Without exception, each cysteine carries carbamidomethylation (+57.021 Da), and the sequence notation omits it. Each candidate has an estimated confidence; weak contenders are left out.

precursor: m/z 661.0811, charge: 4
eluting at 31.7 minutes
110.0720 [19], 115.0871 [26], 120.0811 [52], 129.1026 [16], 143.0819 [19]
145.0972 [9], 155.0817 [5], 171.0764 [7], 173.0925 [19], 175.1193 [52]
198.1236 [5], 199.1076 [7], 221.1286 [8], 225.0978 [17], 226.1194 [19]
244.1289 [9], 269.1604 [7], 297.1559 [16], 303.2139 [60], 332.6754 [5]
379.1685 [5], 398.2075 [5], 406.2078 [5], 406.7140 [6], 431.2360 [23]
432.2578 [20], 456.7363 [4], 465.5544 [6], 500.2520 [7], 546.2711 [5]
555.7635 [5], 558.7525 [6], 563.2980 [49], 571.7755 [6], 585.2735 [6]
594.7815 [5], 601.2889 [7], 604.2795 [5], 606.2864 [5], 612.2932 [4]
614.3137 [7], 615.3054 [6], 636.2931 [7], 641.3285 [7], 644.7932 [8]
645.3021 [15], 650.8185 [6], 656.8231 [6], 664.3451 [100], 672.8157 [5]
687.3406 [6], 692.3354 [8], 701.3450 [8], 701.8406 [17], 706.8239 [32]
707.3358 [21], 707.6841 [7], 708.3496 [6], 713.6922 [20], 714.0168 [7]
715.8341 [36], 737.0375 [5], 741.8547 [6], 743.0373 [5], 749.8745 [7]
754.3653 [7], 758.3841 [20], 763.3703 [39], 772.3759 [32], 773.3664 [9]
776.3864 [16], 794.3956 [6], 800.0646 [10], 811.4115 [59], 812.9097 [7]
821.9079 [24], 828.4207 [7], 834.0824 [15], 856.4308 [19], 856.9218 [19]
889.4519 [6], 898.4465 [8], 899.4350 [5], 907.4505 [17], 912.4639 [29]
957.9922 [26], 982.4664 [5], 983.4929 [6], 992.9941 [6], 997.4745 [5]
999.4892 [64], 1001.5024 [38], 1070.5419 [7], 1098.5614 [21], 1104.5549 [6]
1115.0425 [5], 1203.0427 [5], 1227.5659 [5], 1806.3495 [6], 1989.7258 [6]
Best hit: AATATSHSTASRSNSLVSTFTMEKR (near certain, 99%)
Mods: none
Chemical formula: C108H181N35O40S
Calculated mass: 2640.2926 Da
Error: +1.0 ppm
Bond coverage: 21 of 24
Protein: Pleckstrin homology domain-containing family A member 1 (PLEKHA1, Q9HB21)
Protein positions: 318-342
Precursor neutral mass: 2640.295 Da
Order not shown by the fragments: T5-S6, N14-S15
Peak annotations: 175.12 = y1, 303.21 = y2, 432.26 = y3, 563.30 = y4, 664.35 = y5, 332.68 = y5++, 811.41 = y6, 406.21 = y6++, 912.46 = y7, 456.74 = y7++, 999.49 = y8, 500.25 = y8++, 1098.56 = y9, 828.42 = y14++, 907.45 = y16++, 957.99 = y17++, 1001.50 = y18++, 713.69 = y19+++, 776.39 = y21+++, 800.06 = y22+++, 143.08 = b2, 244.13 = b3, 899.44 = b10, 571.78 = b12++, 615.31 = b13++, 715.83 = b15++, 772.38 = b16++, 821.91 = b17++, 546.27 = y4-NH3, 794.40 = y6-NH3, 982.47 = y8-NH3, 641.33 = y11-NH3++, 741.85 = y13-NH3++, 898.45 = y16-H2O++, 992.99 = y18-NH3++, 1104.55 = y20-H2O++, 226.12 = b3-H2O, 297.16 = b4-H2O, 398.21 = b5-H2O, 606.29 = b13-H2O++, 706.82 = b15-H2O++, 763.37 = b16-H2O++, 812.91 = b17-H2O++, 856.43 = b18-H2O++, 856.92 = b18-NH3++, 115.09 = a2, 656.82 = prec-NH3++++, 145.10 = internal AT-CO, 155.08 = internal AT-H2O, 173.09 = internal AT, 225.10 = internal SH, 110.07 = Imm-H, 120.08 = Imm-F

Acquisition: The sample comes from Homo sapiens. These are HCD spectra.